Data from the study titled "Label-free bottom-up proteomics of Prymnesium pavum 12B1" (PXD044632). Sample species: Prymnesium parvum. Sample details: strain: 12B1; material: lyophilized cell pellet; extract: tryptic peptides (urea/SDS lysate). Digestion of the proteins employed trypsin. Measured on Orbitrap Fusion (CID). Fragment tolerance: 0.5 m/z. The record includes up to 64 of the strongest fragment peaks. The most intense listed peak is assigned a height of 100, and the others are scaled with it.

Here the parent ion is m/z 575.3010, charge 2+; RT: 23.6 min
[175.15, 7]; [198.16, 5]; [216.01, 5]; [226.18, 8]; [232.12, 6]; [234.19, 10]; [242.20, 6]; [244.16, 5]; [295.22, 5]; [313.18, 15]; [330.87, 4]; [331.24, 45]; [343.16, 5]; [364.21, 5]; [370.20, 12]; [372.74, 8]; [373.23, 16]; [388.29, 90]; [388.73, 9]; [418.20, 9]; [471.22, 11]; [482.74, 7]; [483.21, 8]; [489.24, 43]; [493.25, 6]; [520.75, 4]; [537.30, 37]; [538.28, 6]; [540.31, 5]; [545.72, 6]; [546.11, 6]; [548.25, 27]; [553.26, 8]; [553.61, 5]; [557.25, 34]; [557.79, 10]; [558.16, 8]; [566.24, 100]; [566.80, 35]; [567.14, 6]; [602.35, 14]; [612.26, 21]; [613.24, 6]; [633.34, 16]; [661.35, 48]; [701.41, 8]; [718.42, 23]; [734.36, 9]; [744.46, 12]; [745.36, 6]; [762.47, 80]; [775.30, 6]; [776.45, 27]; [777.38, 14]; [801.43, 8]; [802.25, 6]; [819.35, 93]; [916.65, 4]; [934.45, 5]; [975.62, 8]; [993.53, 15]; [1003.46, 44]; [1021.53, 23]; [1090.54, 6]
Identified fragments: 234.19 -> y2 +SK | 331.24 -> y3 +P | 388.29 -> y4 +G | 489.24 -> y5 +T | 602.35 -> y6 +L | 993.53 -> y10 | 548.25 -> b5 | 661.35 -> b6 +L | 762.47 -> b7 +T | 819.35 -> b8 +G | 1003.46 -> b10 +PS | 313.18 -> y3-18 | 370.20 -> y4-18 | 471.22 -> y5-18 | 744.46 -> b7-18 | 801.43 -> b8-18 | 633.34 -> a6 | 734.36 -> a7 | 566.24 -> parent-18(2+)
Rank 1: RGGYNLTGPSK
How sure: confident, 99%
PTMs: none; Calculated mass: 1148.5938 Da; Bonds covered: 7 of 10; Protein match: Coronin (AB1Y20_001373, A0AB34KBU8); Organism: Prymnesium parvum